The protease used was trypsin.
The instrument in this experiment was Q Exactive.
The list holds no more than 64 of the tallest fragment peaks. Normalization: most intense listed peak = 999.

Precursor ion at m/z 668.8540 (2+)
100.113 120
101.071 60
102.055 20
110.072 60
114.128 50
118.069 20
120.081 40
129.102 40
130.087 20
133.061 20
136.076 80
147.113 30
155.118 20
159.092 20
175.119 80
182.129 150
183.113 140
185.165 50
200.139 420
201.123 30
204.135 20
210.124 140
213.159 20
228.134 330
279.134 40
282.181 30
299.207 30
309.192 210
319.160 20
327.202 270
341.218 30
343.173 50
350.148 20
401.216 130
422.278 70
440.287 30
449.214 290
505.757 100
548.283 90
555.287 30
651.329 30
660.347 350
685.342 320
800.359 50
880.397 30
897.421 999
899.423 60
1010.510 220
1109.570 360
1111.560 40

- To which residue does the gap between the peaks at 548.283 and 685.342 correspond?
  The observed gap, 137.059, agrees with the residue mass of histidine (H), 137.059.

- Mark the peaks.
  101.071 -> a(1), 102.055 -> imm E, 110.072 -> imm H, 120.081 -> imm F, 175.119 -> y(1), 185.165 -> int. VL-CO, 200.139 -> a(2), 210.124 -> b(2)-H2O, 213.159 -> int. VL, 228.134 -> b(2), 299.207 -> a(3), 309.192 -> b(3)-H2O, 327.202 -> b(3), 343.173 -> y(5)²⁺, 350.148 -> int. PDH, 401.216 -> y(3), 422.278 -> b(4)-H2O, 440.287 -> b(4), 449.214 -> y(7)²⁺, 505.757 -> y(8)²⁺, 548.283 -> y(4), 555.287 -> y(9)²⁺, 660.347 -> precursor-NH3²⁺, 685.342 -> y(5), 800.359 -> y(6), 880.397 -> y(7)-NH3, 897.421 -> y(7), 1010.510 -> y(8), 1109.570 -> y(9)

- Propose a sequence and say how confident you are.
  QVVLPDHFPER, near certain, 99%